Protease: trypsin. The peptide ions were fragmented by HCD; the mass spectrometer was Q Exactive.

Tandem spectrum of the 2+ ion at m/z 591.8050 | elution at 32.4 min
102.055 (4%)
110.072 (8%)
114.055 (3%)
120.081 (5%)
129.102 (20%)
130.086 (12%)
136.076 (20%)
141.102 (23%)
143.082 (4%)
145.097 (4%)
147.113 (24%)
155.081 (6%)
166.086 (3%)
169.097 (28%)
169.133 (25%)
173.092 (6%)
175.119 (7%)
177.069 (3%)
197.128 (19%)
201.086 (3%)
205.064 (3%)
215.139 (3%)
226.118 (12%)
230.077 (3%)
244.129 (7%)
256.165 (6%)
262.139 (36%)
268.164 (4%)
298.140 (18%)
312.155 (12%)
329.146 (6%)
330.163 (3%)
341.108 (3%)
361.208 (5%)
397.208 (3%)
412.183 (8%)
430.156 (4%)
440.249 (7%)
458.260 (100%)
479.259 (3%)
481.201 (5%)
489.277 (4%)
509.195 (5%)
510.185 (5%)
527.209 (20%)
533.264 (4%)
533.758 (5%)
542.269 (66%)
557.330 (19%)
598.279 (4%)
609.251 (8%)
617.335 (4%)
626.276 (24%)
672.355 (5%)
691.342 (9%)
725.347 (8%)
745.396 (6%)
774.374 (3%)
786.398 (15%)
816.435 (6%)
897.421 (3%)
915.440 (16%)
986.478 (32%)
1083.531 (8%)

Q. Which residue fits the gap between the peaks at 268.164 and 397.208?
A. It works out to 129.044, which fits glutamate (E) (residue mass 129.043).

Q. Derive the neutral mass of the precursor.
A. Computed: 1181.595 Da. Method: (m/z − 1.00728) × 2.

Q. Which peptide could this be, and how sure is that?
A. VPAENDVPVDK - 99%

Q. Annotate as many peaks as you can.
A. y4 458.260, y10²⁺ 542.269, y2 262.139, y9 986.478, internal PA 169.097, a2 169.133, b6 626.276, y1 147.113, internal PA-CO 141.102, y1-H2O 129.102, internal PAEND 527.209, b2 197.128, y5 557.330, internal PAE 298.140, y8 915.440, y7 786.398, y1-NH3 130.086, internal DVP 312.155, internal PAEN 412.183, y10 1083.531, b7 725.347, b6-NH3 609.251, y2-H2O 244.129, y4-H2O 440.249, internal NDV 329.146, internal AE-CO 173.092, y10-NH3²⁺ 533.758, y3 361.208, y6 672.355, y10-H2O²⁺ 533.264, a6 598.279, E immonium 102.055, b3 268.164, internal AEND 430.156, internal ND 230.077, b4 397.208, internal AE 201.086

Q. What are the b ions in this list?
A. b2, b3, b4, b6 and b7.